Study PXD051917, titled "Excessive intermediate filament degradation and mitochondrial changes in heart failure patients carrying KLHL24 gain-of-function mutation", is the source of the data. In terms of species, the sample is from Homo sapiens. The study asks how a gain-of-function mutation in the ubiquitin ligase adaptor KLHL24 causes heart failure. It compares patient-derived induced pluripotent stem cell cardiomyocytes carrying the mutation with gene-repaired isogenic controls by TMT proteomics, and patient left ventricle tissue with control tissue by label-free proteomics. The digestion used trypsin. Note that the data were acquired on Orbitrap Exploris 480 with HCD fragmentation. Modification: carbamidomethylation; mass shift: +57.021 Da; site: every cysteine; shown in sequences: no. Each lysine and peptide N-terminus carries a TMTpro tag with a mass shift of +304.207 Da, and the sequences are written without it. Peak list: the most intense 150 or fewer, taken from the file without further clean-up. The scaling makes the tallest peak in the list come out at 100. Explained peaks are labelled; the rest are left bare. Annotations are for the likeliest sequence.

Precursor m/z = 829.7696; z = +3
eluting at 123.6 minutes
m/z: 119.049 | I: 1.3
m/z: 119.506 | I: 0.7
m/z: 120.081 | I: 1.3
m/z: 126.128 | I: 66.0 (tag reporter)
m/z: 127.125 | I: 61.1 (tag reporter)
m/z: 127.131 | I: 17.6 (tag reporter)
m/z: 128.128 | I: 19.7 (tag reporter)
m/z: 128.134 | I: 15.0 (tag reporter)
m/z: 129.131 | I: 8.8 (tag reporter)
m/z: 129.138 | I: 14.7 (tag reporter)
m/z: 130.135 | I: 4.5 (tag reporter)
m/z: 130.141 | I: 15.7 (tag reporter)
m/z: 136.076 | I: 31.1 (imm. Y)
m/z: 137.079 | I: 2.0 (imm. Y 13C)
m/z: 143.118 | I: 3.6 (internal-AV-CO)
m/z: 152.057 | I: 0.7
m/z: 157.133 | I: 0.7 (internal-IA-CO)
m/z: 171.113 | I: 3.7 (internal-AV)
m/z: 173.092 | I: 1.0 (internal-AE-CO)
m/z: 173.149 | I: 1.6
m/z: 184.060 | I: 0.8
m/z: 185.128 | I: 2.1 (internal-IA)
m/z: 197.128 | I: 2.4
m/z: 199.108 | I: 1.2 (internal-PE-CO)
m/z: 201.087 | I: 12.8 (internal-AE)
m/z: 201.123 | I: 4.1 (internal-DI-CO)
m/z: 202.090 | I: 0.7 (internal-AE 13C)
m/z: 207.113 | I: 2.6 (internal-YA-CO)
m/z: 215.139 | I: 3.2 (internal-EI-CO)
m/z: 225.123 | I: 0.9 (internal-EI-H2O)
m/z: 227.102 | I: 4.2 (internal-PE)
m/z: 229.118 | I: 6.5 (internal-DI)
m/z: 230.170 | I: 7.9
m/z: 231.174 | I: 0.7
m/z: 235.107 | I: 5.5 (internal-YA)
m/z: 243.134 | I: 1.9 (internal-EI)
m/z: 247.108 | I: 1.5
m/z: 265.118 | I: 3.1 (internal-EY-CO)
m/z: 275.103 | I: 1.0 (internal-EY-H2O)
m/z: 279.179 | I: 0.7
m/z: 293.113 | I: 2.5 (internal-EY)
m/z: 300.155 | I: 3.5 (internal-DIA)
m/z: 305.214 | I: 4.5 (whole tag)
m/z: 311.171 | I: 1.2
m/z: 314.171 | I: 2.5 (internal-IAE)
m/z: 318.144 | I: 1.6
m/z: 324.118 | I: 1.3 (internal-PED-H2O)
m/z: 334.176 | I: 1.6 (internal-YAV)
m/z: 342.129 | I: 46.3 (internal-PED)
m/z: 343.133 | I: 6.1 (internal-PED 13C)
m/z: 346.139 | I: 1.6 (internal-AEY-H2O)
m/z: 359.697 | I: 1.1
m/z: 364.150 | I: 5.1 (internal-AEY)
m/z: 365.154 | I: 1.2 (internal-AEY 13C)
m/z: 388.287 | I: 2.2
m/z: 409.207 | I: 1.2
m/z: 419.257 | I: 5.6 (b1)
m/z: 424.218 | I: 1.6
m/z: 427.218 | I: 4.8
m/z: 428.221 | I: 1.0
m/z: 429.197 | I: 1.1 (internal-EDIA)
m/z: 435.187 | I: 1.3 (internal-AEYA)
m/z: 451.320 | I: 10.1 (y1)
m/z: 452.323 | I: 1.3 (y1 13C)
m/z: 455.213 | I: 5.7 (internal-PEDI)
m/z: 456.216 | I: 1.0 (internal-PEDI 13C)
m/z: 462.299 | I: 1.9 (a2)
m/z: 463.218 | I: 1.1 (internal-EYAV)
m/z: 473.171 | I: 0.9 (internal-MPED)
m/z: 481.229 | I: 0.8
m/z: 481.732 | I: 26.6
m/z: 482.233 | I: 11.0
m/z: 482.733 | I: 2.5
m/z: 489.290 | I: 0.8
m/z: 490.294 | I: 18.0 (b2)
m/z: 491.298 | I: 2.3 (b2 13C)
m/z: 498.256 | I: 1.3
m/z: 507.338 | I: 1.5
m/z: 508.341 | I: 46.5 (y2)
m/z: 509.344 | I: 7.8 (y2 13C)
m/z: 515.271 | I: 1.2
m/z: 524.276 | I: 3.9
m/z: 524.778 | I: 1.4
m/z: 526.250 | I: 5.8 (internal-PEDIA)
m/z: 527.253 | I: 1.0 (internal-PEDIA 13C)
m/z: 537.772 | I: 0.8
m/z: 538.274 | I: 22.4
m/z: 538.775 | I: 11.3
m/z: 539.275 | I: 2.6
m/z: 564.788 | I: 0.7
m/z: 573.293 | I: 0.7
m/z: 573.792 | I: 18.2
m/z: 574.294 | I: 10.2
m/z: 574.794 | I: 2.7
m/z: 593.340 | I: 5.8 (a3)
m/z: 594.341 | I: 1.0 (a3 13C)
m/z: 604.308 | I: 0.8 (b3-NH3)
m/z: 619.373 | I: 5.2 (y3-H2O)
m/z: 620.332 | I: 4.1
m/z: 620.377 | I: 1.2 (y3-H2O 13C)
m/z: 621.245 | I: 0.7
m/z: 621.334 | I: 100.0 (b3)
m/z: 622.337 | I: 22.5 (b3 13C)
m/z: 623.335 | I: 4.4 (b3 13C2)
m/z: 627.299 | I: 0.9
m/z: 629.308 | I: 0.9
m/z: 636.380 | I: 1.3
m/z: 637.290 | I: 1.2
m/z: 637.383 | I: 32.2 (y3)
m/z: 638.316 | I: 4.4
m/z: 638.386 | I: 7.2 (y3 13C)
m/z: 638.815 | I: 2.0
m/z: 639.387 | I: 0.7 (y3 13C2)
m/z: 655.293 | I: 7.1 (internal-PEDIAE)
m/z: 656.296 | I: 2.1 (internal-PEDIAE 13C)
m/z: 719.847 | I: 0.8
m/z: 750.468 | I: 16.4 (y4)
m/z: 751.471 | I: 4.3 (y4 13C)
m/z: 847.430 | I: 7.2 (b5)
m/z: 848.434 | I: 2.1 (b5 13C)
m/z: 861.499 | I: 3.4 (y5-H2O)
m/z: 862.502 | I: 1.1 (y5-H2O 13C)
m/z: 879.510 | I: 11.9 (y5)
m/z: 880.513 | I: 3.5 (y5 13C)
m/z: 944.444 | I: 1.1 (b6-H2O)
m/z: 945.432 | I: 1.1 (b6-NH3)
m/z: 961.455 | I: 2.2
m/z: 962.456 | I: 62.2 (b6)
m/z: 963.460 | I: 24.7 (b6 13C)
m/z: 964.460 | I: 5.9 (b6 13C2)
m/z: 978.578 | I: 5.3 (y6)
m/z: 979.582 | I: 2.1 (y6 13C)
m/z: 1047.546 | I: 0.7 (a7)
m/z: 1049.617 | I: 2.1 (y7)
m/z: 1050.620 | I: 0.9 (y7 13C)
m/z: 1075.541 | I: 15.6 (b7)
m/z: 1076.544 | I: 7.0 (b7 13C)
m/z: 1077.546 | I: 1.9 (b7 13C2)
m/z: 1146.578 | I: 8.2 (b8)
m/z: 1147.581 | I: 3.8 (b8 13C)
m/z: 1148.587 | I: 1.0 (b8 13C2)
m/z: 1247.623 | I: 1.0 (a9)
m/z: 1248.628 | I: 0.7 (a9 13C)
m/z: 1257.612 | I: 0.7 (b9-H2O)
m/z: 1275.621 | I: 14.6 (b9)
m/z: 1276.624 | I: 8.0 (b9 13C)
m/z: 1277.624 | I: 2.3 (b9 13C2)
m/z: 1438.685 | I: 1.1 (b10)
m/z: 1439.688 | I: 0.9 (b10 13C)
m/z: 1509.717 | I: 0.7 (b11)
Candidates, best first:
1) NAMPEDIAEYAVEIEGK (prob. 0.99)
Formula: C97[13C]14H177N21[15N]4O36S
Calculated mass: 2486.2860 Da
Error: +0.4 ppm
Intensity explained: 84%
Bond coverage: 15 of 16
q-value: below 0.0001
Source protein: Titin (TTN, Q8WZ42)